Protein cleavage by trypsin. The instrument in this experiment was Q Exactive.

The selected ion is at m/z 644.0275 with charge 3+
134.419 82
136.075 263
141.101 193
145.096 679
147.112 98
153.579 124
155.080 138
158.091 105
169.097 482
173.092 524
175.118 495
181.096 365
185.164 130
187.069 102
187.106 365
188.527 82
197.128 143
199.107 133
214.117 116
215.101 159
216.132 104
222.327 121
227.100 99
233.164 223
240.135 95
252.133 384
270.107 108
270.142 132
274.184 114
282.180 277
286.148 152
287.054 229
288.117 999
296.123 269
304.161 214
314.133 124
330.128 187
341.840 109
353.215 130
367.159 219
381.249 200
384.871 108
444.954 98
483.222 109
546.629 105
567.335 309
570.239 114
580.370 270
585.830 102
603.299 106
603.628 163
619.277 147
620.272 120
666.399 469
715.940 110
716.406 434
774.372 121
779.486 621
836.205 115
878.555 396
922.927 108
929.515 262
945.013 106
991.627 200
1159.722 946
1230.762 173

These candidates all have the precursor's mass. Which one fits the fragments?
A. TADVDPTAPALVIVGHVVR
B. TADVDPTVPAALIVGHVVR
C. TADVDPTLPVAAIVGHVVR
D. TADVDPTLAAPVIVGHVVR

Candidate A: TADVDPTAPALVIVGHVVR. Matched ions (b and y): 12 for A, 8 for B, 8 for C and 9 for D.

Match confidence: confident, 99%
Labelled peaks: internal AP-CO 141.101; a2+ 145.096; b2-H2O+ 155.080; y1-NH3+ 158.091; internal AP 169.097; b2+ 173.092; y1+ 175.118; internal PT-H2O 181.096; internal AD 187.069; internal DV-CO 187.106; internal PT 199.107; internal DV 215.101; internal APA 240.135; internal PTA-H2O 252.133; b3-H2O+ 270.107; internal PTA 270.142; y2+ 274.184; internal PAL 282.180; b3+ 288.117; internal DPT-H2O 296.123; internal DPT 314.133; internal DVD 330.128; internal APAL 353.215; internal PALV 381.249; y5+ 567.335; y11++ 580.370; y6+ 666.399; y7+ 779.486; y8+ 878.555; y9+ 991.627; y11+ 1159.722; y12+ 1230.762